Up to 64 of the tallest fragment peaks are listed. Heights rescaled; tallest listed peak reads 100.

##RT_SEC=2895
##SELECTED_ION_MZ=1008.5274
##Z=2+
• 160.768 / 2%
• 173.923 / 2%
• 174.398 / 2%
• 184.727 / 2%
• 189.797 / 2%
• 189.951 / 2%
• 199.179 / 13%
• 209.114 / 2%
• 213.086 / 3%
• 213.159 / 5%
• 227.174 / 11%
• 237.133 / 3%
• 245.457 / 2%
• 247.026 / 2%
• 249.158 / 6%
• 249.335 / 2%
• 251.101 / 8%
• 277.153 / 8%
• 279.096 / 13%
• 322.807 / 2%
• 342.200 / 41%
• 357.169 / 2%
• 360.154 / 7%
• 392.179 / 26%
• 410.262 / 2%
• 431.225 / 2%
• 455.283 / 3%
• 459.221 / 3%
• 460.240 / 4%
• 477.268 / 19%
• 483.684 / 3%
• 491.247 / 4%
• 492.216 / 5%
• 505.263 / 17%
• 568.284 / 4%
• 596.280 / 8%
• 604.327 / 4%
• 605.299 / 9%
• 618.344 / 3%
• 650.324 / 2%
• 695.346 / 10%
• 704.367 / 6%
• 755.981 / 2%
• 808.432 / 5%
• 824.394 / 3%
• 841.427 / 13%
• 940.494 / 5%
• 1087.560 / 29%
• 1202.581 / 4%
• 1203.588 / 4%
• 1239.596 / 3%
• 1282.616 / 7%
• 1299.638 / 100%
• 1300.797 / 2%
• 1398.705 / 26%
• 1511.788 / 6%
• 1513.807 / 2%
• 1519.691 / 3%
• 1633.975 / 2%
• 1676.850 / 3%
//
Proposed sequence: LLDYIVPDFVHVLYN[-17.0265]GR
Chance of being right: 70%
Also possible: -
Observed mass: 2015.040 Da
Assigned peaks: a2 = 199.18 | int. PD = 213.09 | int. IV = 213.16 | b2 = 227.17 | int. VH = 237.13 | int. YI-CO = 249.16 | int. DY-CO = 251.10 | int. YI = 277.15 | int. DY = 279.10 | b3 = 342.20 | int. PDF = 360.15 | int. LDY = 392.18 | int. VPDF = 459.22 | a4 = 477.27 | int. DYIV = 491.25 | y4 = 492.22 | b4 = 505.26 | int. PDFVH = 596.28 | y5 = 605.30 | b5 = 618.34 | y11++ = 650.32 | int. PDFVHV = 695.35 | y6 = 704.37 | y7-NH3 = 824.39 | y7 = 841.43 | y8 = 940.49 | y9 = 1087.56 | y10 = 1202.58 | y10 isotope = 1203.59 | y11-NH3 = 1282.62 | y11 = 1299.64 | y12 = 1398.71 | y13 = 1511.79

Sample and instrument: Species of origin: Flavobacterium johnsoniae UW101. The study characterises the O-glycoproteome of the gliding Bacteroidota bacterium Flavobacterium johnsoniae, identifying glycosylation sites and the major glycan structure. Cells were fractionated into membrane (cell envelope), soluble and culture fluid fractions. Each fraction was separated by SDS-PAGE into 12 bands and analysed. Conditions of this sample: strain: UW101; material: soluble fraction; extract: SDS-PAGE gel bands, trypsin digest. Cleaved with trypsin. Measured on Orbitrap Fusion Lumos.